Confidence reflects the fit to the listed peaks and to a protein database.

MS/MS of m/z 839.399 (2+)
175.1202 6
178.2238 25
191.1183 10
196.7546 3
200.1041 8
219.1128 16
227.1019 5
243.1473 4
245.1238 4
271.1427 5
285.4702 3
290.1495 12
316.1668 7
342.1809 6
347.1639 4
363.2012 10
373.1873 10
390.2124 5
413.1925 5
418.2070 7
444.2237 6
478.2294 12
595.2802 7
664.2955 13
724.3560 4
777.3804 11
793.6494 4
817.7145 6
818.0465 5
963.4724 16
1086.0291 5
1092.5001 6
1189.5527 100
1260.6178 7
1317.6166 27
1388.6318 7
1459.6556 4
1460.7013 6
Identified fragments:
175.1202 y1 +R
363.2012 y3 +TS
478.2294 y4 +D
664.2955 y6 +AD
777.3804 y7 +L
1092.5001 y9 +EW
1189.5527 y10 +P
595.2802 y10 2+
1317.6166 y12 +GA
1388.6318 y13 +A
1459.6556 y14 +A
219.1128 b2 +AF
290.1495 b3 +A
418.2070 b5 +AG
245.1238 y2-NH3
191.1183 a2
390.2124 a5
200.1041 int AAG
227.1019 int PE
271.1427 int AAGA
Shortlist:
1. AFAAGAPEWLADDTSR - near certain, 99%
Modified residues: none
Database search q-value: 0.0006

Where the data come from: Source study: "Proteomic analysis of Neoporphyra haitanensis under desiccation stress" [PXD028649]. The origin of the sample is Pyropia haitanensis. The sample: material: thalli; treatment: hydrated (control). Enzyme used for proteolysis: trypsin. The instrument was Orbitrap Fusion Lumos, and the fragmentation method was HCD.